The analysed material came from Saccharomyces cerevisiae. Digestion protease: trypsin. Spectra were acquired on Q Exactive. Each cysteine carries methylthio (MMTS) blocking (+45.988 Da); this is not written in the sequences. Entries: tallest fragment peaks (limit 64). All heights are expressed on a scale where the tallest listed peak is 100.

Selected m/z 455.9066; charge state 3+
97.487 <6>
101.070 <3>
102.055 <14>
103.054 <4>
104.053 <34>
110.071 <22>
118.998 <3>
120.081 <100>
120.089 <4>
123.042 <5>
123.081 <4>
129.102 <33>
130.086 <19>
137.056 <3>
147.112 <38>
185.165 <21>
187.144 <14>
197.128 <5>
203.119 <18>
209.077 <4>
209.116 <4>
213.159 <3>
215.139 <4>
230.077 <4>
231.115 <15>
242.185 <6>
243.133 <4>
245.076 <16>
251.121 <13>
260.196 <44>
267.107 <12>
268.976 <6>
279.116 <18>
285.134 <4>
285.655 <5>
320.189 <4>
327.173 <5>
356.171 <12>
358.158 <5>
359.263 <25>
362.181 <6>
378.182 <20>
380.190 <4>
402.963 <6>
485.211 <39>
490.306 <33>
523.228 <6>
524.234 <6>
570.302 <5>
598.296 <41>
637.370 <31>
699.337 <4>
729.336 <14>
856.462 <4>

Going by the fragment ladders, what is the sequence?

Precursor m/z 455.9066, charge 3+, neutral mass 1364.698 Da.

Reading from the C-terminal end, the y series starts at water plus a proton (19.018):
y1 147.112: +128.094 = K
y2 260.196: +113.084 = L/I
y3 359.263: +99.067 = V
y4 490.306: +131.043 = M
y5 637.370: +147.064 = F
What remains between the final y ion and the whole peptide (MH+)? 728.34 = an open gap

From a start of one proton (1.007), the b ions read from the N-terminal end:
b(n) 356.171: +355.164 = an open gap
b(n) 485.211: +129.040 = E
b(n) 598.296: +113.085 = L/I
b(n) 729.336: +131.040 = M

From these steps alone: [355.164 Da]ELMFMVLK. Each L may be isoleucine.

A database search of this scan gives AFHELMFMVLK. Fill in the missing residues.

355.164: AFH, 355.164 by calculation
Peptide mass: 1364.698 Da (calculated).

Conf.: 99%
Interpreted peaks: 102.06 -> immonium E, 104.05 -> immonium M, 110.07 -> immonium H, 120.08 -> immonium F, 129.10 -> y1-18, 130.09 -> y1-17, 147.11 -> y1, 185.17 -> internal VL-28, 203.12 -> internal MV-28, 213.16 -> internal VL, 215.14 -> internal EL-28, 231.12 -> internal MV, 242.19 -> y2-18, 243.13 -> internal EL, 251.12 -> internal MF-28, 260.20 -> y2, 267.11 -> internal HE, 279.12 -> internal MF, 285.13 -> internal FH, 356.17 -> b3, 359.26 -> y3, 362.18 -> internal HEL-18, 378.18 -> internal FMV, 380.19 -> internal HEL, 485.21 -> b4, 490.31 -> y4, 570.30 -> a5, 598.30 -> b5, 637.37 -> y5, 729.34 -> b6